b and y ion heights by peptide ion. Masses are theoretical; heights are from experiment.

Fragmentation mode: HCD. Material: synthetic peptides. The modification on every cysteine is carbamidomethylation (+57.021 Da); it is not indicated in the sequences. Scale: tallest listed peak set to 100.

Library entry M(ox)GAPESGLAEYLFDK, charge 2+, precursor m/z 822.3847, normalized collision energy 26
<pre>
147.113=2.3 = y1;
205.064=87.2 = b2;
262.140=5.6 = y2;
276.101=100.0 = b3;
373.154=1.2 = b4;
409.208=7.8 = y3;
502.197=3.9 = b5;
522.292=4.2 = y4;
589.229=1.9 = b6;
636.311=0.1 = y11++;
646.250=0.7 = b7;
684.838=34.8 = y12++;
685.356=19.0 = y5;
720.356=6.2 = y13++;
759.334=1.5 = b8;
814.398=3.2 = y6;
830.371=1.0 = b9;
885.435=5.0 = y7;
959.414=1.0 = b10;
998.519=1.6 = y8;
1055.541=4.6 = y9;
1122.477=0.8 = b11;
1142.573=7.9 = y10;
1235.561=1.0 = b12;
1271.615=2.0 = y11;
1368.668=59.0 = y12;
1382.630=0.4 = b13;
1439.705=0.9 = y13;
1496.727=0.8 = y14
</pre>

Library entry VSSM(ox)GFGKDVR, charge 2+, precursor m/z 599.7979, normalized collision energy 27
<pre>
175.119=4.6 = y1;
187.108=3.8 = b2;
274.187=100.0 = y2;
389.214=4.0 = y3;
389.714=1.4 = y7++;
421.175=1.3 = b4;
463.232=6.5 = y8++;
478.197=0.8 = b5;
506.748=30.1 = y9++;
517.309=1.5 = y4;
550.264=31.8 = y10++;
574.331=11.0 = y5;
625.265=1.5 = b6;
721.399=4.7 = y6;
778.421=14.7 = y7;
810.381=1.3 = b8;
925.408=41.7 = b9;
1012.488=5.3 = y9;
1024.477=1.4 = b10;
1099.520=1.5 = y10
</pre>

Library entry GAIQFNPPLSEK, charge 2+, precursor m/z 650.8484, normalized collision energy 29
<pre>
129.066=1.0 = b2;
147.113=2.9 = y1;
242.150=33.6 = b3;
276.155=1.1 = y2;
335.692=1.7 = y6++;
363.187=10.7 = y3;
370.208=6.9 = b4;
392.714=0.7 = y7++;
476.271=1.7 = y4;
517.277=5.8 = b5;
530.277=3.3 = y9++;
573.324=10.3 = y5;
586.819=2.7 = y10++;
631.320=4.7 = b6;
670.377=100.0 = y6;
728.373=0.9 = b7;
784.420=37.7 = y7;
931.488=48.1 = y8;
938.509=1.4 = b9;
1025.542=2.1 = b10;
1059.547=15.4 = y9;
1154.584=0.9 = b11;
1172.631=0.7 = y10
</pre>

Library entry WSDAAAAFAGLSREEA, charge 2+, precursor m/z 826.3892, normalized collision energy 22
<pre>
274.119=12.4 = b2;
389.146=22.6 = b3;
460.183=20.0 = b4;
531.220=41.5 = b5;
602.257=35.7 = b6;
761.379=7.8 = y7;
781.865=84.3 = b15++;
820.362=36.5 = b8;
832.416=100.0 = y8;
1050.521=82.7 = y10;
1121.559=75.3 = y11;
1192.596=41.4 = y12;
1263.633=13.8 = y13;
1378.660=17.9 = y14
</pre>

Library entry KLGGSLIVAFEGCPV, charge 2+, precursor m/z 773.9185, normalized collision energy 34
<pre>
118.086=0.7 = y1;
215.139=100.0 = y2;
242.186=0.6 = b2;
299.208=0.4 = b3;
335.218=0.2 = b7++;
356.229=0.3 = b4;
375.170=4.2 = y3;
384.753=1.3 = b8++;
420.271=2.2 = b9++;
432.191=0.3 = y4;
443.261=1.3 = b5;
493.805=0.9 = b10++;
556.345=4.4 = b6;
558.327=0.3 = b11++;
561.234=0.3 = y5;
669.429=9.1 = b7;
708.302=0.2 = y6;
768.498=10.4 = b8;
779.339=0.4 = y7;
839.535=9.5 = b9;
986.603=5.2 = b10;
1115.646=2.5 = b11;
1172.667=2.6 = b12;
1332.698=4.2 = b13
</pre>

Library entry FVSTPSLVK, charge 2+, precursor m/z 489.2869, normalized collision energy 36
<pre>
147.113=19.7 = y1;
246.181=21.0 = y2;
247.144=35.3 = b2;
272.179=1.8 = y5++;
334.176=2.9 = b3;
359.265=14.0 = y3;
446.297=8.4 = y4;
543.350=100.0 = y5;
644.398=11.8 = y6;
731.430=83.6 = y7;
830.498=12.0 = y8
</pre>

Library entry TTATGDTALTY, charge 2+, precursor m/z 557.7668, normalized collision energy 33
<pre>
182.081=100.0 = y1;
203.103=12.0 = b2;
274.140=2.1 = b3;
283.129=56.1 = y2;
547.236=4.3 = b6;
648.284=3.7 = b7;
719.321=11.3 = b8;
740.346=1.3 = y7
</pre>

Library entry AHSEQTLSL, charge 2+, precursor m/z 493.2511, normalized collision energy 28
<pre>
110.071=1.3 = imm H;
132.102=36.3 = y1;
209.103=13.6 = b2;
219.134=100.0 = y2;
277.122=1.9 = b5++;
296.135=4.5 = b3;
327.646=9.1 = b6++;
332.218=1.9 = y3;
384.188=2.4 = b7++;
425.178=6.7 = b4;
427.704=14.2 = b8++;
433.266=0.8 = y4;
553.237=18.6 = b5;
654.284=61.3 = b6;
767.368=43.9 = b7;
854.400=16.8 = b8
</pre>

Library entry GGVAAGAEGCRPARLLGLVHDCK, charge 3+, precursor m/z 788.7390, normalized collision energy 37
<pre>
147.113=25.5 = y1;
214.119=67.7 = b3;
285.156=24.7 = b4;
307.143=100.0 = y2;
422.170=32.3 = y3;
559.229=32.2 = y4;
658.298=7.3 = y5;
771.382=10.1 = y6;
797.418=12.2 = b17++;
853.960=23.5 = b18++;
876.461=13.4 = y15++;
941.487=24.0 = y8;
972.023=18.6 = b20++;
976.501=24.2 = y17++;
1005.012=57.6 = y18++;
1029.537=87.3 = b21++;
1040.531=46.5 = y19++;
1076.049=32.8 = y20++
</pre>

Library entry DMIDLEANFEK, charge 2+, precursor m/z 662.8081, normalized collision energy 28
<pre>
147.113=4.7 = y1;
247.075=65.0 = b2;
276.155=4.2 = y2;
360.159=9.5 = b3;
423.224=6.0 = y3;
425.719=2.0 = y7++;
475.186=13.6 = b4;
537.267=9.3 = y4;
539.774=7.6 = y9++;
588.270=2.9 = b5;
608.304=25.7 = y5;
717.312=2.1 = b6;
737.346=36.8 = y6;
850.430=32.8 = y7;
965.457=100.0 = y8;
1078.542=40.4 = y9
</pre>

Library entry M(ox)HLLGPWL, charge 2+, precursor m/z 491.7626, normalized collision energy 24
<pre>
132.102=69.9 = y1;
318.181=12.9 = y2;
333.176=21.8 = b6++;
398.186=20.8 = b3;
426.215=41.9 = b7++;
472.255=21.4 = y4;
511.270=31.1 = b4;
568.291=79.7 = b5;
665.344=38.6 = b6;
851.423=100.0 = b7
</pre>

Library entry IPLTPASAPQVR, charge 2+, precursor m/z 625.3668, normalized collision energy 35
<pre>
175.119=39.4 = y1;
211.144=52.9 = b2;
324.228=7.1 = b3;
413.233=15.2 = y8++;
425.276=16.5 = b4;
463.756=10.7 = y9++;
499.299=9.2 = y4;
568.825=6.9 = y11++;
570.336=3.7 = y5;
657.368=13.1 = y6;
728.405=11.4 = y7;
825.458=100.0 = y8;
926.505=21.3 = y9;
1039.589=14.0 = y10;
1136.642=4.5 = y11
</pre>